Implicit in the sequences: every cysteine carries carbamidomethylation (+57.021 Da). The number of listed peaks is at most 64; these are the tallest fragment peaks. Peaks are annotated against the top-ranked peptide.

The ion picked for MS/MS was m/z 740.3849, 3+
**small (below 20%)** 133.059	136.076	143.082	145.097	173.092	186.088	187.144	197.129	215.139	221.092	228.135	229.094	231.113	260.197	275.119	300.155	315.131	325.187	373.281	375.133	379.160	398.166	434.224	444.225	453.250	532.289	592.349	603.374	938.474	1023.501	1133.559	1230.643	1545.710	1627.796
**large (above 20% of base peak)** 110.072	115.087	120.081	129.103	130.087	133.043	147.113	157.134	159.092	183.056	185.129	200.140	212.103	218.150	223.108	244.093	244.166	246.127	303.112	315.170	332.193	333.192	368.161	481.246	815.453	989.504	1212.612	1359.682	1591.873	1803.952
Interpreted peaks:
mz,ion
147.113,y1+ +K
218.150,y2+ +A
332.193,y3+ +N
592.349,y5+ +FI
989.504,y9+
1591.873,y14+
1803.952,y16+ +PD
143.082,b2+ +AA
303.112,b3+ +C
1230.643,b11+
1627.796,b15+
129.103,y1-H2O+
130.087,y1-NH3+
200.140,y2-H2O+
315.170,y3-NH3+
115.087,a2+
275.119,a3+
398.166,internal PNAD
110.072,H immonium
120.081,F immonium
133.043,C(cam) immonium
Peptide call: AACLPDHRPLVPNADFINAK
Match confidence: 0.90
Close rivals: none
Modified residues: only the fixed ones
Formula: C98H155N29O28S
Monoisotopic mass: 2218.1317 Da
Mass error: +0.5 ppm
Share of listed intensity explained: 44%
Cleavages seen: 9 of 19
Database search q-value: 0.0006
Observed mass: 2218.133 Da
Order not fixed by the main ion series: P5-D6, H7-V11, P12-D15, F16-I17

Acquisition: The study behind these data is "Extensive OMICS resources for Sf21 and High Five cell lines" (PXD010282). The study covers Spodoptera frugiperda and Trichoplusia ni. Recorded for this sample: strain: Sf21; material: cells; extract: tryptic peptides, high pH reversed-phase prefractionated; method: MaxQuant Andromeda peak list, HCD FTMS. The enzyme used for digestion was trypsin. Processing: isotope clusters collapsed and converted to charge 1; other peaks left as measured.